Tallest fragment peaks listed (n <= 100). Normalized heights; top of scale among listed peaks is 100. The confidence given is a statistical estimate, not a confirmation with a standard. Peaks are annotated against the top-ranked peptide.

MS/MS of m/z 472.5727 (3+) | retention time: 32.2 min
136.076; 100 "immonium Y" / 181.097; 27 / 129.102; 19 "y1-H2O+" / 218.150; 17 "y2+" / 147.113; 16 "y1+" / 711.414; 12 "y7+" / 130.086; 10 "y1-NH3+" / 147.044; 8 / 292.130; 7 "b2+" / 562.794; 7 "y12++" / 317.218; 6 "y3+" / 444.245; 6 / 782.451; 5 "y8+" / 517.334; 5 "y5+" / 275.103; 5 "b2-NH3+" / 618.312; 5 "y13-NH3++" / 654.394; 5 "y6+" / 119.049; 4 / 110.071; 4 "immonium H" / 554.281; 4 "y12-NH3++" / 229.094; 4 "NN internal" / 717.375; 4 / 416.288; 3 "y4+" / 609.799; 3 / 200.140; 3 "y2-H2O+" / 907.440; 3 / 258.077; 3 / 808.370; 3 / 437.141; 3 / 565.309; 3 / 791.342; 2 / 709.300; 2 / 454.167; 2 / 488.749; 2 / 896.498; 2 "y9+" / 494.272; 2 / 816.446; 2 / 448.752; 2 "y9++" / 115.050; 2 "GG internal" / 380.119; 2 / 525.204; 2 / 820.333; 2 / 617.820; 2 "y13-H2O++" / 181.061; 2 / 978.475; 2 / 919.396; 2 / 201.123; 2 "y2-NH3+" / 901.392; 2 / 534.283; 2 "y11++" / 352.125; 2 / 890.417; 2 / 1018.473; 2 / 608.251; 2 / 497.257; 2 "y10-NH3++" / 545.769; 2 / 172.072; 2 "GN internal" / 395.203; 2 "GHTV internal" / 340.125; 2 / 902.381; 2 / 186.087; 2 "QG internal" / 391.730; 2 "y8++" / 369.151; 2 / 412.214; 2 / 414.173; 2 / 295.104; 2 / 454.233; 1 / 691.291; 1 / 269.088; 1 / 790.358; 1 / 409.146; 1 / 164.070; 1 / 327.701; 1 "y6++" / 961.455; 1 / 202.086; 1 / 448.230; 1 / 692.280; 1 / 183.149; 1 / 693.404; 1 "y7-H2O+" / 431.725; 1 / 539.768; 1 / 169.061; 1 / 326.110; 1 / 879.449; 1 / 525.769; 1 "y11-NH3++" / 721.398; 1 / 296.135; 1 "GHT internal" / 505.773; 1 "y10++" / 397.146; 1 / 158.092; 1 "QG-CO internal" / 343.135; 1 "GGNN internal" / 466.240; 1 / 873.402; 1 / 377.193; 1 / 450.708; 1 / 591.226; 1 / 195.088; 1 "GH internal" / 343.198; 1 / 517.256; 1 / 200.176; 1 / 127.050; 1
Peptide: YQGGNNAGHTVVAK, probability 99%
Modified residues: none
Formula: C60H94N20O20
Error: +0.7 ppm
Cleavages seen: 12 of 13
Observed mass: 1414.696 Da

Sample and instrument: Peptides were produced with trypsin as the protease. The measurements used Orbitrap Exploris 480 as the mass spectrometer and HCD for fragmentation.